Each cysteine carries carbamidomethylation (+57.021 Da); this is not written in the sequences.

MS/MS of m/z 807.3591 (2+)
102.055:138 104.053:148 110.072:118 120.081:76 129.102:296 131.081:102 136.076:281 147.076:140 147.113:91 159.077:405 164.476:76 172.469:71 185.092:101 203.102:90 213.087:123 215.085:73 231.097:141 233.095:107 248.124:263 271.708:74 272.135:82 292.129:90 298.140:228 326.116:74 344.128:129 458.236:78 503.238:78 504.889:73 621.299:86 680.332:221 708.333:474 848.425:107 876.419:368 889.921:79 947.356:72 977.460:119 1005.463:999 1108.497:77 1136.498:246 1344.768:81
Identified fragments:
147.076	y2
248.124	y3
272.135	b2
458.236	b4
621.299	b5
708.333	b6
876.419	b8
1005.463	b9
503.238	b9^2+
1136.498	b10
680.332	a6
848.425	a8
131.081	TG-CO internal
159.077	TG internal
185.092	SP internal
203.102	TE-CO internal
213.087	TE-H2O internal
215.085	MT-H2O internal
231.097	TE internal
233.095	MT internal
298.140	PAE internal
102.055	immonium E
104.053	immonium M
136.076	immonium Y
Candidate sequences:
1. DRVSYSPAEMTETGA (0.99)
Modifications: none
Formula: C66H104N18O27S
Precursor error: -0.2 ppm
Intensity explained: 76%
Backbone bonds with an ion: 9 of 14
Observed mass: 1612.704 Da

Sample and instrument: The biological material was derived from Mus musculus. Experimental condition: fraction: SAX fraction pH 3. The enzyme used for digestion was trypsin. The spectra were recorded with HCD fragmentation.